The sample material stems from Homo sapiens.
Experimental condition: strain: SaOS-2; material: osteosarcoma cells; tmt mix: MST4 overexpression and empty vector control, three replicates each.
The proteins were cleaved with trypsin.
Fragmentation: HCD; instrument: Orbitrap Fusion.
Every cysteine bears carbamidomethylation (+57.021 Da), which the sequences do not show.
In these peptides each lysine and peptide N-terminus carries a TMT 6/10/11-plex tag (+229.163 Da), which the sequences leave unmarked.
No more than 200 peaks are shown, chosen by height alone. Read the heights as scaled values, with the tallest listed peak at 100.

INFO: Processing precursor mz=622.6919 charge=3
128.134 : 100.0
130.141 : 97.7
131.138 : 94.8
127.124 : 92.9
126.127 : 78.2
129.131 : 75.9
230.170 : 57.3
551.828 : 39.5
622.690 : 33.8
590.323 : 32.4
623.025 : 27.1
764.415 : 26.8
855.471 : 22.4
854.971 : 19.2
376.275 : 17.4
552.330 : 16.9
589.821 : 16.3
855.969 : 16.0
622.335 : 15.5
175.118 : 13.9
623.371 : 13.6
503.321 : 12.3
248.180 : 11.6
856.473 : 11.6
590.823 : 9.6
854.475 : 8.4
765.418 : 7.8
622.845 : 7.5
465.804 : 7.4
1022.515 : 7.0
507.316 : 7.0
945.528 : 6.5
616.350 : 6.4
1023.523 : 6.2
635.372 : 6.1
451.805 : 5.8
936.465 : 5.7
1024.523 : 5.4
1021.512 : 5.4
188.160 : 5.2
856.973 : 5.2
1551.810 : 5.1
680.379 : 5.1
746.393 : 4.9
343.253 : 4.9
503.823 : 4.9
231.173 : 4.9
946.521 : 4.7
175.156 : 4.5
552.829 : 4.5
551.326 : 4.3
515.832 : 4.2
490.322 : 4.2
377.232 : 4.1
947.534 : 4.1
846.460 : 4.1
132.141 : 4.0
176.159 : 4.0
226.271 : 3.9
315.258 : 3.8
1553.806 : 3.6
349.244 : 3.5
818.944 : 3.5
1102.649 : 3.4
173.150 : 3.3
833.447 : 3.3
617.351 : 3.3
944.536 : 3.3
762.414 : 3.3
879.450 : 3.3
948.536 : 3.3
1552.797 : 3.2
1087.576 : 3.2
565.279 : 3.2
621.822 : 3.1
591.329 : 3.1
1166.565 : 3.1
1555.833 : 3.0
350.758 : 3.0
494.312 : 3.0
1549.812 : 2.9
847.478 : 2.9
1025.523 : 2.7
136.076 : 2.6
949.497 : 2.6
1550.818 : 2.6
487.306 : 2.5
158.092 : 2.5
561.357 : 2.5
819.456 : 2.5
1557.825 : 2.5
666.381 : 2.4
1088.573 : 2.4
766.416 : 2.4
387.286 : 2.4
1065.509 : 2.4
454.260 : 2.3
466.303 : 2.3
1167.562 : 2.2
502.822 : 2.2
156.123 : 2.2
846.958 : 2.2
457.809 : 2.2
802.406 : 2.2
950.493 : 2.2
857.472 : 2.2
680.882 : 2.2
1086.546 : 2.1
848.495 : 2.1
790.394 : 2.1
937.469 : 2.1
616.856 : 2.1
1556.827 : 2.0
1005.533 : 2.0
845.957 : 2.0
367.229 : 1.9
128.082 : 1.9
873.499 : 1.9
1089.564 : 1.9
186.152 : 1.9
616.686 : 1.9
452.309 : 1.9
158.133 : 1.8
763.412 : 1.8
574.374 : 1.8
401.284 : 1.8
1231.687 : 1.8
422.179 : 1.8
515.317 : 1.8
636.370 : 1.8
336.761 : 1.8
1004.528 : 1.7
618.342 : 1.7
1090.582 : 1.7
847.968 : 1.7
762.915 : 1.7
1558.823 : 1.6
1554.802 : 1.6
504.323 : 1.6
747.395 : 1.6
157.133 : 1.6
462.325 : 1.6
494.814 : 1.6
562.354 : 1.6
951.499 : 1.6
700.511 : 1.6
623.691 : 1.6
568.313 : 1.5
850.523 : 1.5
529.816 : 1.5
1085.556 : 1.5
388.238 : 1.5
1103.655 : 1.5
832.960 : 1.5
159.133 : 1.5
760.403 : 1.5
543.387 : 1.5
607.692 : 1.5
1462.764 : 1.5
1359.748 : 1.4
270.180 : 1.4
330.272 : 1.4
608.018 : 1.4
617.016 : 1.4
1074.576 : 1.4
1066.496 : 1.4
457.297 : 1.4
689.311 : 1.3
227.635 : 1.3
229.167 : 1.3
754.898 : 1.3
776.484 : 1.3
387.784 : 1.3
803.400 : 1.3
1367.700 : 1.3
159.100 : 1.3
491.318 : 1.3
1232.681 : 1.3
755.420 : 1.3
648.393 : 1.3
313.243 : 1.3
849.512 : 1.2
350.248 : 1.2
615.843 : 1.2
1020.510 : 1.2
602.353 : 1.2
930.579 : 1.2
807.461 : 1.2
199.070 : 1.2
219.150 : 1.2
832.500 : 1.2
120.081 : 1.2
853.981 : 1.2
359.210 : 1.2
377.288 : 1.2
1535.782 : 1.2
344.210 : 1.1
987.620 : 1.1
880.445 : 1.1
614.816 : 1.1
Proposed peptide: LKTEGN[+0.9840]EQMK [99%]
Chemical formula: C72[13C]12H143N16[15N]3O25S
Monoisotopic mass: 1865.0537 Da
Mass error: +0.1 ppm
Protein match: Small glutamine-rich tetratricopeptide repeat-containing protein alpha (SGTA, O43765)
Location: 94-103
Peak assignments: 376.275 (y1); 507.316 (y2); 635.372 (y3); 764.415 (y4); 879.450 (y5); 936.465 (y6); 1065.509 (y7); 1166.565 (y8); 762.414 (y9++); 343.253 (b1); 700.511 (b2); 350.758 (b2++); 401.284 (b3++); 465.804 (b4++); 987.620 (b5); 494.312 (b5++); 1102.649 (b6); 551.828 (b6++); 1231.687 (b7); 616.350 (b7++); 1359.748 (b8); 680.379 (b8++); 618.342 (y3-NH3); 315.258 (a1); 622.690 (p+++); 230.170 (cleaved tag); 126.127 (tag reporter); 127.124 (tag reporter); 128.134 (tag reporter); 129.131 (tag reporter); 130.141 (tag reporter); 131.138 (tag reporter); 132.141 (tag reporter iso1); 231.173 (cleaved tag iso1); 466.303 (b4++ iso1); 494.814 (b5++ iso1); 552.330 (b6++ iso1); 552.829 (b6++ iso2); 616.856 (b7++ iso1); 623.025 (p+++ iso1); 636.370 (y3 iso1); 680.882 (b8++ iso1); 762.915 (y9++ iso1); 763.412 (y9++ iso2); 765.418 (y4 iso1); 766.416 (y4 iso2); 880.445 (y5 iso1); 937.469 (y6 iso1); 1103.655 (b6 iso1); 1167.562 (y8 iso1); 1232.681 (b7 iso1)